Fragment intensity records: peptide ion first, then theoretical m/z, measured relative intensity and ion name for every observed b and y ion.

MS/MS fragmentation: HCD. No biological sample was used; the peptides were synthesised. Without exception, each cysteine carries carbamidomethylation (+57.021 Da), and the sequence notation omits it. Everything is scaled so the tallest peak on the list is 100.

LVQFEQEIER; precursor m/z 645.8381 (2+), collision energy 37
175.119 | 53% "y1"
213.160 | 29% "b2"
304.162 | 30% "y2"
341.218 | 18% "b3"
417.246 | 34% "y3"
488.287 | 2% "b4"
546.288 | 30% "y4"
674.347 | 42% "y5"
803.389 | 60% "y6"
950.458 | 100% "y7"
1078.516 | 52% "y8"
1177.585 | 6% "y9"

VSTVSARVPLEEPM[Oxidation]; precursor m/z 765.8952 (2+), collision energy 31
166.053 | 17% "y1"
187.108 | 2% "b2"
263.106 | 100% "y2"
288.155 | 2% "b3"
392.149 | 2% "y3"
521.191 | 1% "y4"
529.271 | 1% "y9(2+)"
701.394 | 9% "b7"
731.328 | 6% "y6"
800.462 | 11% "b8"
830.396 | 1% "y7"
897.515 | 1% "b9"
986.498 | 1% "y8"
1010.599 | 6% "b10"
1057.535 | 2% "y9"
1139.642 | 14% "b11"
1144.567 | 7% "y10"
1243.635 | 1% "y11"
1268.684 | 49% "b12"
1344.683 | 1% "y12"

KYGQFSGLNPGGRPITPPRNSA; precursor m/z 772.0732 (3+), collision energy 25
292.166 | 15% "b2"
476.764 | 3% "y9(2+)"
624.314 | 11% "b5"
641.337 | 4% "y6"
660.363 | 25% "y13(2+)"
681.849 | 24% "b13(2+)"
711.346 | 3% "b6"
717.384 | 15% "y14(2+)"
742.384 | 10% "y7"
773.926 | 9% "y15(2+)"
802.437 | 31% "y16(2+)"
845.953 | 50% "y17(2+)"
919.487 | 62% "y18(2+)"
952.521 | 19% "y9"
983.516 | 17% "y19(2+)"
995.495 | 5% "b9"
1012.027 | 100% "y20(2+)"
1012.545 | 80% "b19(2+)"
1093.559 | 72% "y21(2+)"

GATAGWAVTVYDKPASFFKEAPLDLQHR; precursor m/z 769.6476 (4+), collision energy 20
129.066 | 8% "b2"
175.119 | 2% "y1"
230.114 | 23% "b3"
301.151 | 12% "b4"
312.178 | 2% "y2"
358.172 | 10% "b5"
439.746 | 2% "y7(2+)"
440.236 | 2% "y3"
539.786 | 1% "y9(2+)"
544.251 | 7% "b6"
553.320 | 4% "y4"
585.977 | 3% "y15(3+)"
615.289 | 4% "b7"
628.676 | 3% "y16(3+)"
668.347 | 3% "y5"
714.357 | 3% "b8"
721.372 | 4% "y18(3+)"
733.369 | 24% "b21(3+)"
750.902 | 2% "y12(2+)"
754.395 | 8% "y19(3+)"
788.078 | 12% "y20(3+)"
821.101 | 20% "y21(3+)"
841.757 | 10% "b24(3+)"
844.780 | 47% "y22(3+)"
878.462 | 17% "y15(2+)"
878.484 | 17% "y7"
906.806 | 34% "y23(3+)"
914.473 | 2% "b10"
925.813 | 100% "y24(3+)"
935.462 | 1% "b18(2+)"
942.510 | 4% "y16(2+)"
949.492 | 41% "y25(3+)"
983.175 | 17% "y26(3+)"
1000.023 | 1% "y17(2+)"
1078.564 | 1% "y9"
1081.555 | 4% "y18(2+)"
1131.089 | 3% "y19(2+)"
1181.613 | 5% "y20(2+)"

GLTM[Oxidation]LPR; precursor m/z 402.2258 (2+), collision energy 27
171.113 | 28% "b2"
175.119 | 11% "y1"
266.649 | 4% "y4(2+)"
272.172 | 49% "y2"
317.173 | 38% "y5(2+)"
373.715 | 4% "y6(2+)"
385.256 | 63% "y3"
419.196 | 3% "b4"
532.280 | 49% "b5"
532.291 | 49% "y4"
633.339 | 100% "y5"

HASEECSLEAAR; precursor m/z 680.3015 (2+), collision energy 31
175.119 | 8% "y1"
209.103 | 96% "b2"
246.156 | 2% "y2"
296.135 | 6% "b3"
317.193 | 9% "y3"
425.178 | 5% "b4"
446.236 | 4% "y4"
457.687 | 1% "b8(2+)"
522.209 | 1% "b9(2+)"
554.221 | 5% "b5"
557.727 | 1% "b10(2+)"
559.320 | 3% "y5"
611.772 | 1% "y11(2+)"
646.352 | 7% "y6"
714.251 | 2% "b6"
801.283 | 2% "b7"
806.383 | 15% "y7"
914.367 | 2% "b8"
935.425 | 16% "y8"
1043.410 | 4% "b9"
1064.468 | 14% "y9"
1114.447 | 2% "b10"
1151.500 | 100% "y10"
1185.484 | 2% "b11"
1222.537 | 46% "y11"

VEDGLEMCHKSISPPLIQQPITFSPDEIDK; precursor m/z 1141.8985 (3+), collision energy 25
147.113 | 5% "y1"
262.140 | 7% "y2"
504.266 | 6% "y4"
631.319 | 6% "y11(2+)"
643.293 | 5% "b6"
716.346 | 25% "y6"
743.837 | 5% "b13(2+)"
792.363 | 8% "b14(2+)"
803.378 | 17% "y7"
897.432 | 19% "b16(2+)"
950.447 | 12% "y8"
953.974 | 25% "b17(2+)"
969.515 | 48% "y17(2+)"
1018.003 | 25% "b18(2+)"
1051.494 | 26% "y9"
1082.032 | 46% "b19(2+)"
1130.559 | 6% "b20(2+)"
1164.578 | 7% "y10"
1199.518 | 7% "b10"
1261.631 | 100% "y11"
1389.690 | 8% "y12"
1399.634 | 9% "b12"
1486.667 | 15% "b13"
1517.748 | 15% "y13"
1630.832 | 9% "y14"

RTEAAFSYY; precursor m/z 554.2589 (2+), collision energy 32
182.081 | 72% "y1"
338.674 | 1% "b6(2+)"
345.145 | 29% "y2"
382.190 | 3% "b7(2+)"
387.199 | 5% "b3"
458.236 | 10% "b4"
529.273 | 55% "b5"
676.341 | 45% "b6"
763.373 | 100% "b7"
926.437 | 50% "b8"

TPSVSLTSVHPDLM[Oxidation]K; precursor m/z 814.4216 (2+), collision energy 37
147.113 | 6% "y1"
199.108 | 100% "b2"
286.140 | 61% "b3"
294.148 | 28% "y2"
385.208 | 12% "b4"
407.232 | 20% "y3"
472.240 | 16% "b5"
522.259 | 12% "y4"
522.263 | 12% "y9(2+)"
619.312 | 85% "y5"
756.371 | 26% "y6"
942.471 | 20% "y8"
1009.531 | 8% "b10"
1043.519 | 19% "y9"
1156.603 | 11% "y10"
1243.635 | 28% "y11"

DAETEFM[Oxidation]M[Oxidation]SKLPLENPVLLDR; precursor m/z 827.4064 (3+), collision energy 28
175.119 | 30% "y1"
187.071 | 75% "b2"
316.114 | 31% "b3"
356.721 | 23% "y6(2+)"
403.230 | 11% "y3"
417.162 | 18% "b4"
516.314 | 31% "y4"
583.332 | 46% "y10(2+)"
712.435 | 97% "y6"
820.956 | 11% "y14(2+)"
826.478 | 41% "y7"
894.473 | 34% "y15(2+)"
955.521 | 51% "y8"
968.008 | 29% "y16(2+)"
1068.605 | 26% "y9"
1083.053 | 26% "y18(2+)"
1165.658 | 100% "y10"
1278.742 | 16% "y11"

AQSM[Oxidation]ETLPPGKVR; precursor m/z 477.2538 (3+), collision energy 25
175.119 | 2% "y1"
200.103 | 23% "b2"
274.187 | 1% "y2"
278.682 | 4% "y5(2+)"
287.135 | 2% "b3"
327.208 | 70% "y6(2+)"
383.750 | 1% "y7(2+)"
434.170 | 1% "b4"
434.274 | 1% "y8(2+)"
459.304 | 4% "y4"
498.795 | 6% "y9(2+)"
556.357 | 33% "y5"
563.213 | 1% "b5"
572.313 | 8% "y10(2+)"
615.829 | 100% "y11(2+)"
653.409 | 55% "y6"
664.261 | 7% "b6"
766.493 | 4% "y7"
777.345 | 6% "b7"
867.541 | 2% "y8"
996.584 | 3% "y9"

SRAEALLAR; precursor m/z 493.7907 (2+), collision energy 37
175.119 | 100% "y1"
244.140 | 13% "b2"
246.156 | 10% "y2"
314.674 | 2% "b6(2+)"
315.178 | 3% "b3"
359.240 | 9% "y3"
444.220 | 13% "b4"
450.275 | 4% "y8(2+)"
515.257 | 23% "b5"
543.361 | 38% "y5"
628.341 | 62% "b6"
672.404 | 30% "y6"
741.425 | 38% "b7"
743.441 | 73% "y7"
812.462 | 16% "b8"

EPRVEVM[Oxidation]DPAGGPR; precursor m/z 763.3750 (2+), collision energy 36
175.119 | 3% "y1"
272.172 | 1% "y2"
329.193 | 1% "y3"
383.204 | 2% "b3"
482.272 | 3% "b4"
554.305 | 100% "y6"
611.315 | 1% "b5"
650.327 | 1% "y12(2+)"
669.331 | 2% "y7"
698.854 | 23% "y13(2+)"
816.367 | 1% "y8"
915.435 | 1% "y9"
972.445 | 7% "b8"
1044.478 | 1% "y10"